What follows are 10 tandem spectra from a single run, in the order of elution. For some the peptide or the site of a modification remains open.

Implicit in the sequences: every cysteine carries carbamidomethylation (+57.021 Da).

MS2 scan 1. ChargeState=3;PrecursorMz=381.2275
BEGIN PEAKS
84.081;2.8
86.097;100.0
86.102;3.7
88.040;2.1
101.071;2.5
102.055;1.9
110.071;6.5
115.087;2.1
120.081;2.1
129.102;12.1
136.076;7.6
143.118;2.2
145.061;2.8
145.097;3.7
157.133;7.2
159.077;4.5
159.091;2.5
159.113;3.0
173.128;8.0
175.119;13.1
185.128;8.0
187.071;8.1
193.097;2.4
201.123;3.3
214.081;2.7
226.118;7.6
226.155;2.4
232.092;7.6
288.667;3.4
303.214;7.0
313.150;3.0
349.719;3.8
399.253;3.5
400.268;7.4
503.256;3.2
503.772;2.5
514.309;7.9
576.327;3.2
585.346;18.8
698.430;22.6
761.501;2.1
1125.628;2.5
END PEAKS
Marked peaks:
84.081  immonium K-NH3
86.097  immonium L/I
145.061  int(SG)
157.133  int(LA-CO)
173.128  a2
175.119  y1
185.128  int(LA)
201.123  b2
214.081  int(SGS-H2O)
226.155  int(PK)
232.092  int(SGS)
303.214  y2
349.719  y6(2+)
399.253  y7(2+)
400.268  y3
514.309  y4
585.346  y5
698.430  y6
Call: ISGSVLANPKR [0.99]
Calculated monoisotopic mass: 1140.6615 Da
Share of listed intensity explained: 71%
Source protein: NADP-dependent malic enzyme (CCNA_03663, A0A0H3CFK2)
Residues the ladder does not order: I1-S2, G3-S4

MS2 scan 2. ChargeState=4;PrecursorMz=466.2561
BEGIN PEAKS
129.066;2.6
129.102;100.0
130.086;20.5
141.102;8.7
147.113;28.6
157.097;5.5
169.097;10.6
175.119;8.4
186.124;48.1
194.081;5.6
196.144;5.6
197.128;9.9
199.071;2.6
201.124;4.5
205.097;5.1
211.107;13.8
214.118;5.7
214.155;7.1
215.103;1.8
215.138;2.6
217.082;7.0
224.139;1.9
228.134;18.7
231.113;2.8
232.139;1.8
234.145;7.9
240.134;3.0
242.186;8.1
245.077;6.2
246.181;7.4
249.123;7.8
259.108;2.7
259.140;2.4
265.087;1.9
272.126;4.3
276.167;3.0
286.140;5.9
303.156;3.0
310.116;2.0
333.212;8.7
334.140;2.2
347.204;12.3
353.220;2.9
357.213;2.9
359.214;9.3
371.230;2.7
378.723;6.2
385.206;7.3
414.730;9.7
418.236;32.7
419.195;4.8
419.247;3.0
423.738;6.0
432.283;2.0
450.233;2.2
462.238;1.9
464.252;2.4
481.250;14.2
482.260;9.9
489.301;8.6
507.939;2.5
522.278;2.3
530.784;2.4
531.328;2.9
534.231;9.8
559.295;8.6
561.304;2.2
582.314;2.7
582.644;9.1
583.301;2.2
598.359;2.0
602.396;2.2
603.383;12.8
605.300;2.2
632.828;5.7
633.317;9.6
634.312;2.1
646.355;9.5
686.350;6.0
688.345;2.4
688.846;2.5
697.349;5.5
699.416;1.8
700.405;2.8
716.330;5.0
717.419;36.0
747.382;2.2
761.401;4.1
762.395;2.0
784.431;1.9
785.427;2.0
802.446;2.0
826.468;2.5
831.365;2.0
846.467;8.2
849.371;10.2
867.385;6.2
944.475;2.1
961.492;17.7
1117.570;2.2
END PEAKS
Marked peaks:
129.102  y1-H2O
130.086  y1-NH3
147.113  y1
201.124  y4-NH3(2+)
211.107  b2-NH3
228.134  b2
246.181  y2
272.126  int(GVD)
334.140  int(EFG)
353.220  int(LKE-H2O)
359.214  y7(2+)
371.230  int(LKE)
414.730  y8-H2O(2+)
419.195  int(FGVD)
423.738  y8(2+)
481.250  y9(2+)
482.260  b13(3+)
507.939  y14(3+)
522.278  y10-NH3(2+)
530.784  y10(2+)
559.295  y11(2+)
598.359  b5
603.383  y6
632.828  y12(2+)
688.345  y13-H2O(2+)
688.846  y13-NH3(2+)
697.349  y13(2+)
699.416  y7-H2O
700.405  y7-NH3
717.419  y7
761.401  y14(2+)
784.431  b7-H2O
785.427  b7-NH3
802.446  b7
846.467  y8
944.475  y9-NH3
961.492  y9
1117.570  y11
Call: VQLKEFGVDENGKATVK [0.99]
Calculated monoisotopic mass: 1860.9945 Da
Share of listed intensity explained: 51%
Source protein: 30S ribosomal protein S1 (CCNA_03702, A0A0H3CCW5)
Residues the ladder does not order: V1-Q2, G12-K13, A14-T15

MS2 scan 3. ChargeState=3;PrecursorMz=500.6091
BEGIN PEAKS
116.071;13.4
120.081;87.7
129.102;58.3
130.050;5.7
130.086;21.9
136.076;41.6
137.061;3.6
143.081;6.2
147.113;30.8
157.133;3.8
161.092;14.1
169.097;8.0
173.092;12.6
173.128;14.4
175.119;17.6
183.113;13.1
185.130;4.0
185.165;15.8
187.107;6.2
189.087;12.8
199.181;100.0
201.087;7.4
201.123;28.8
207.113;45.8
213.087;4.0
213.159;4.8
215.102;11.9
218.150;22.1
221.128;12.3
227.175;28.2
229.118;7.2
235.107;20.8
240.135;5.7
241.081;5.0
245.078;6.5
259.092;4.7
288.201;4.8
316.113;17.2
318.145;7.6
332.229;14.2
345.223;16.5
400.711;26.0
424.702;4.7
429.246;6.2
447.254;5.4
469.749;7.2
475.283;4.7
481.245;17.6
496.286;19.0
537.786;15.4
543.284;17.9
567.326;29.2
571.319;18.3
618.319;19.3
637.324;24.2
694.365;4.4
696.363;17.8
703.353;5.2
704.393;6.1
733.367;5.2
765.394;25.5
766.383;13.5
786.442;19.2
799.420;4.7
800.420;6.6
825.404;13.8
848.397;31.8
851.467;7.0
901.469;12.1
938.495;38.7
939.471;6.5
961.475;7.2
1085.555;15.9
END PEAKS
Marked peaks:
120.081  immonium F
129.102  y1-H2O
130.086  y1-NH3
147.113  y1
199.181  a2
227.175  b2
332.229  y3
429.246  y4-H2O
447.254  y4
469.749  y8(2+)
543.284  y9(2+)
637.324  y11(2+)
704.393  y6
851.467  y7
938.495  y8
1085.555  y9
Call: LLSTFSFEKDGKK [0.99]
Calculated monoisotopic mass: 1498.8031 Da
Share of listed intensity explained: 38%
Source protein: Protein translocase subunit SecA (secA, B8H392)
Residues the ladder does not order: S3-T4, E8-K9, G11-K12

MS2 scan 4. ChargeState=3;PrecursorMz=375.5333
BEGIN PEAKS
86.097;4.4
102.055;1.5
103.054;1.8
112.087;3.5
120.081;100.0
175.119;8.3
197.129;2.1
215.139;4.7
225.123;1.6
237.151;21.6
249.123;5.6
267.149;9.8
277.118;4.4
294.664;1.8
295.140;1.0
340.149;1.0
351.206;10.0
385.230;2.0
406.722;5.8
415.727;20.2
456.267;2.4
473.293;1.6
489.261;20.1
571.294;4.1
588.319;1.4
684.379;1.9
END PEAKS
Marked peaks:
86.097  immonium L/I
112.087  immonium R-NH3
120.081  immonium F
175.119  y1
267.149  a2
295.140  b2
406.722  y7-H2O(2+)
415.727  y7(2+)
489.261  y8(2+)
Call: FFLGDVRDR [0.80]

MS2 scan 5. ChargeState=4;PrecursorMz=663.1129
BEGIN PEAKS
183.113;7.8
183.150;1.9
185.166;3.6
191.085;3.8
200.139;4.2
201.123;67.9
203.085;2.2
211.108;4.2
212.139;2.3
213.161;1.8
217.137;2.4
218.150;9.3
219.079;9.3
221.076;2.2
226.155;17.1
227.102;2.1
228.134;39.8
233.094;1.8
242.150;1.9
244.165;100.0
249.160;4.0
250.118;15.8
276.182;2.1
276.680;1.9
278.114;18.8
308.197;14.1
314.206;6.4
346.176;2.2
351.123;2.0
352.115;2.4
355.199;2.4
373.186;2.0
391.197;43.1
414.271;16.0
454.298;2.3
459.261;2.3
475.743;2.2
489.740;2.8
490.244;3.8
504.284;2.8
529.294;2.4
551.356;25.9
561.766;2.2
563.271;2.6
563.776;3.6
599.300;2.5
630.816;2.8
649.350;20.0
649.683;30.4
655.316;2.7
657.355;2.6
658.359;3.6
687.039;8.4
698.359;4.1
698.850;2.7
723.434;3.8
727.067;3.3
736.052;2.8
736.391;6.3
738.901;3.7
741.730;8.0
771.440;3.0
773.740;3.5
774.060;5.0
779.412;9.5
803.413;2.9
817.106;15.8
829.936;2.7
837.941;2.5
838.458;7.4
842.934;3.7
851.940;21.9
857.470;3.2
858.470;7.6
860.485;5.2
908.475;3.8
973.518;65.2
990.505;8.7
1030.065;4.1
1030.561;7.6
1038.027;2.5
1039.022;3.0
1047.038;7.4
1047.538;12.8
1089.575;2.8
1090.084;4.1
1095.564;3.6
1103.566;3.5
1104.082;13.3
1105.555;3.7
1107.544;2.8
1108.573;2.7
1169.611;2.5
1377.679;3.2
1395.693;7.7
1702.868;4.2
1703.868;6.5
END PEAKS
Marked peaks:
183.113  b2-H2O
185.166  int(VI-CO)
200.139  int(IN-CO)
201.123  b2
213.161  int(VI)
226.155  y2-H2O
227.102  int(PE)
228.134  int(IN)
244.165  y2
250.118  int(NY-CO)
276.182  y5(2+)
278.114  int(NY)
308.197  int(PPI)
314.206  b3
355.199  int(PEK)
391.197  int(INY)
454.298  y4
504.284  int(INYL)
551.356  y5
649.350  y18(3+)
649.683  y18(3+)+i
687.039  y19(3+)
723.434  y7
738.901  y14(2+)
779.412  y21(3+)
817.106  y22(3+)
838.458  y8
860.485  y16(2+)
973.518  y18(2+)
990.505  b18-H2O(2+)
1030.065  y19(2+)
1030.561  y19(2+)+i
1089.575  b20-H2O(2+)
1090.084  b20-H2O(2+)+i
Call: TVINYLPEKDRPAGEKDATPPIPK [0.90]
Calculated monoisotopic mass: 2648.4174 Da
Share of listed intensity explained: 68%
Source protein: Peptidase, M16 family (CCNA_03699, A0A0H3CC94)
Residues the ladder does not order: T1-V2, N4-Y5, P7-E8, K9-D10, R11-K16, A18-T19, P21-I22, P23-K24

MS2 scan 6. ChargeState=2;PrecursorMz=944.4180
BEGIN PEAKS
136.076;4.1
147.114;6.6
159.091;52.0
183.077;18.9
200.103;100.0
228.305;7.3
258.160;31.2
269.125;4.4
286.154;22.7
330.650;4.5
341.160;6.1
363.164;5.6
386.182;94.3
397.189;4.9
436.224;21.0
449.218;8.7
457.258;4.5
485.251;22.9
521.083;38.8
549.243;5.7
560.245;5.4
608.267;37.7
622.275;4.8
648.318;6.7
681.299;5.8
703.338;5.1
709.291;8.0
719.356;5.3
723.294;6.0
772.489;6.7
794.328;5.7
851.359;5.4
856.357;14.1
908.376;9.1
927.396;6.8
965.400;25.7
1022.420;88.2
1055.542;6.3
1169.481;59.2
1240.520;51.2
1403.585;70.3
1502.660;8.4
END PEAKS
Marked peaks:
136.076  immonium Y
147.114  y1
159.091  immonium W
183.077  b2-NH3
200.103  b2
258.160  int(WV-CO)
286.154  int(WV)
386.182  b3
436.224  y4
449.218  int(WVY)
457.258  a4
485.251  b4
608.267  y6
648.318  b5
719.356  b6
723.294  y7
794.328  y8
851.359  y9
908.376  y10
965.400  y11
1022.420  y12
1169.481  y13
1240.520  y14
1403.585  y15
1502.660  y16
Call: AQWVYAFGGGGADGDASMK [0.99]
Calculated monoisotopic mass: 1886.8257 Da
Share of listed intensity explained: 85%
Source protein: Pyruvate, phosphate dikinase (CCNA_01538, A0A0H3C7L8)
Residues the ladder does not order: A1-Q2, G14-D15, A16-M18

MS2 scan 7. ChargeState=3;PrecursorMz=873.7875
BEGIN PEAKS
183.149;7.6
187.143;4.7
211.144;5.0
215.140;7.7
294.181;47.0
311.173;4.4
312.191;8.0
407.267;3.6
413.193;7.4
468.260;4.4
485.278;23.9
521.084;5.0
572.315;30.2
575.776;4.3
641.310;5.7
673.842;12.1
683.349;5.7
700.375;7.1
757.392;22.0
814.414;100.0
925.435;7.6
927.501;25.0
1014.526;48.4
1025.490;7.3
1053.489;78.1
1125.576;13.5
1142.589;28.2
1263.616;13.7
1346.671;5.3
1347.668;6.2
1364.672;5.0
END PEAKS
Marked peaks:
183.149  int(PL-CO)
187.143  int(LT-CO)
211.144  int(PL)
215.140  int(LT)
294.181  int(PLT-H2O)
311.173  int(PVN)
312.191  int(PLT)
413.193  b4
468.260  y4-NH3
485.278  y4
572.315  y5
575.776  b11(2+)
673.842  b13-H2O(2+)
683.349  y6-NH3
700.375  y6
757.392  y7
814.414  y8
925.435  b8
927.501  y9
1014.526  y10
1025.490  a10
1053.489  b10
1125.576  y11-NH3
1142.589  y11
1263.616  b12
1346.671  b13-H2O
1347.668  b13-H2O+i
1364.672  b13
Call: FAGHPWTQGAPLTIQSLGGQSPVNR [0.99]
Calculated monoisotopic mass: 2618.3354 Da
Share of listed intensity explained: 97%
Source protein: Glycosyl hydrolase (CCNA_02102, A0A0H3C8Z0)
Residues the ladder does not order: F1-H4, P5-Q8, G9-A10, P22-R25

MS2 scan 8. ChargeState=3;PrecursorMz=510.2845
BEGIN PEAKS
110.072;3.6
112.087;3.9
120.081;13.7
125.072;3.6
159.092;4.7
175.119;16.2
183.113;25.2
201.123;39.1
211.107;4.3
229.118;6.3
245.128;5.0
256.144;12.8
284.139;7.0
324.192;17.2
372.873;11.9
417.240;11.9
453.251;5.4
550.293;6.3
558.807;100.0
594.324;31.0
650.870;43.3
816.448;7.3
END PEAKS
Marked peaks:
112.087  immonium R-NH3
120.081  immonium F
159.092  immonium W
175.119  y1
201.123  a2
211.107  b2-H2O
229.118  b2
256.144  int(PW-CO)
284.139  int(PW)
324.192  b3-H2O
417.240  y7(2+)
550.293  y9-NH3(2+)
558.807  y9(2+)
594.324  y10(2+)
650.870  y11(2+)
816.448  y7-NH3
Call: EVLAPWFVAANRR [0.90]
Calculated monoisotopic mass: 1527.8310 Da
Share of listed intensity explained: 86%
Source protein: Inner membrane protein (CCNA_00072, A0A0H3C2N3)
Residues the ladder does not order: E1-V2, P5-W6, F7-R12

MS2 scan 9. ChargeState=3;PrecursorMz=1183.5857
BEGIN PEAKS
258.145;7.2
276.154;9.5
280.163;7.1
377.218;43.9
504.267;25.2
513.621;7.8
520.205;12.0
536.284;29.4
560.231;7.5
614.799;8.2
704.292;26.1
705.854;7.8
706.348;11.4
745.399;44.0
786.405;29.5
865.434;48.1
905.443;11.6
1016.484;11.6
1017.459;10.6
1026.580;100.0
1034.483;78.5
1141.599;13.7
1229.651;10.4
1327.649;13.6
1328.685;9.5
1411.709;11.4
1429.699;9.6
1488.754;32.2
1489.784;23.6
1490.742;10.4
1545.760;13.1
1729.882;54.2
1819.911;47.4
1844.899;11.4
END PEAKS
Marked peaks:
258.145  y2-H2O
276.154  y2
504.267  y4
536.284  b5
560.231  int(PYSDP)
614.799  b12(2+)
705.854  b14-H2O(2+)
706.348  b14-NH3(2+)
745.399  y6
865.434  y16(2+)
905.443  b9
1016.484  b10-H2O
1017.459  b10-NH3
1026.580  y9
1034.483  b10
1141.599  y10
1327.649  b13
1411.709  b14-NH3
1488.754  y13
1545.760  y14
1729.882  y16
1819.911  b17
1844.899  y17
Call: EVAVHPSANEPPVTIYDPSGPYSDPAIQIDIEK [0.90]
Calculated monoisotopic mass: 3547.7359 Da
Share of listed intensity explained: 76%
Source protein: Phosphomethylpyrimidine synthase (thiC, B8GX84)
Residues the ladder does not order: E1-H5, P6-N9, T14-Y16, P18-S19, P21-S23, P25-I27, Q28-I29, D30-I31, E32-K33

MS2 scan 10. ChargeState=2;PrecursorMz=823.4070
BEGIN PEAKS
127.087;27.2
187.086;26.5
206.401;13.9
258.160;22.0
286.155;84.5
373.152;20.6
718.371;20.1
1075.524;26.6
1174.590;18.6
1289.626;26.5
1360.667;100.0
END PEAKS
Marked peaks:
258.160  a2
286.155  b2
373.152  int(WAD)
718.371  y6
1075.524  y9
1174.590  y10
1289.626  y11
1360.667  y12
Call: VWADVEDLLEAETR [0.90]
Calculated monoisotopic mass: 1644.7995 Da
Share of listed intensity explained: 83%
Source protein: Phosphatase/phosphohexomutase family protein (CCNA_02181, A0A0H3C8E9)
Residues the ladder does not order: V1-W2, E6-L8, L9-R14

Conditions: The sample analysed here came from Caulobacter vibrioides. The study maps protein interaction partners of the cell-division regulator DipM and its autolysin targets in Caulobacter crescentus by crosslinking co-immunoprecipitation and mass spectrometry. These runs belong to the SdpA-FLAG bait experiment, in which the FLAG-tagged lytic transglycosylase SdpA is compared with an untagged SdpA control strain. Recorded for this sample: strain: NA1000 derivative; material: cells; extract: anti-FLAG co-immunoprecipitation after formaldehyde crosslinking. Proteins were digested with trypsin. The peptide ions were fragmented by HCD; the mass spectrometer was Q Exactive Plus.